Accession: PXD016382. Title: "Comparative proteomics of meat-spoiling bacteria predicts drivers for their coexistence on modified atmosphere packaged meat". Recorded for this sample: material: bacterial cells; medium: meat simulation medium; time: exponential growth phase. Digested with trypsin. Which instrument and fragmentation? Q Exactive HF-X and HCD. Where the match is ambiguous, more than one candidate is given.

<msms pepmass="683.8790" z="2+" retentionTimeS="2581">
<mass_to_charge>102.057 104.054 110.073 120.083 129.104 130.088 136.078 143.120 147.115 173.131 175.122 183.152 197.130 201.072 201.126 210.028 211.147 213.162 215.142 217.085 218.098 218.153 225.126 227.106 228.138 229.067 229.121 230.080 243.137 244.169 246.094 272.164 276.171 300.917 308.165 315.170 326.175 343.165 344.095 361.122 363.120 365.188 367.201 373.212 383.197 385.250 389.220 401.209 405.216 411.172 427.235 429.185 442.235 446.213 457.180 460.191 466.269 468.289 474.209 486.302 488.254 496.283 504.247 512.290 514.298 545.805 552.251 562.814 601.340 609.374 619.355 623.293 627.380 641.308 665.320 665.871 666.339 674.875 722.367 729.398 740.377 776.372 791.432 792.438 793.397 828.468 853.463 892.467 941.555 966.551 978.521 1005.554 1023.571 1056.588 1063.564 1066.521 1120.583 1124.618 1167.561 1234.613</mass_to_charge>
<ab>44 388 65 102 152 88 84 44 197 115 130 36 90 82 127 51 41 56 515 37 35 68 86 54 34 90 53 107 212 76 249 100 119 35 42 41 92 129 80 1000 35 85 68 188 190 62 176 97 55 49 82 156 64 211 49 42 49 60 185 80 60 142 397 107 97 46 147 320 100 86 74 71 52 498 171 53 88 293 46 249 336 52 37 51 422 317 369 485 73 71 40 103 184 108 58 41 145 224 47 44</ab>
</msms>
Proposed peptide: ELTGLLVHN(deam)GNAK
Confidence: 0.99
Theoretical neutral mass: 1365.7252 Da
Matched intensity: 44%
Cleavages seen: 11 of 12
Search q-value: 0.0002
Order not shown by the fragments: G10-N11
Annotated peaks:
102.057: a1
110.073: imm H
129.104: y1-H2O
130.088: y1-NH3
147.115: y1
201.126: y2-NH3
215.142: a2
218.153: y2
225.126: b2-H2O
243.137: b2
272.164: internal LTG
315.170: y3-NH3
326.175: b3-H2O
373.212: a4
383.197: b4-H2O
385.250: internal LTGL
389.220: y4
401.209: b4
427.235: y8++
486.302: a5
496.283: b5-H2O
504.247: y5
512.290: y10++
514.298: b5
562.814: y11++
609.374: b6-H2O
619.355: y12++
627.380: b6
641.308: y6
674.875: prec-H2O++
740.377: y7
853.463: y8
966.551: y9
1023.571: y10
1124.618: y11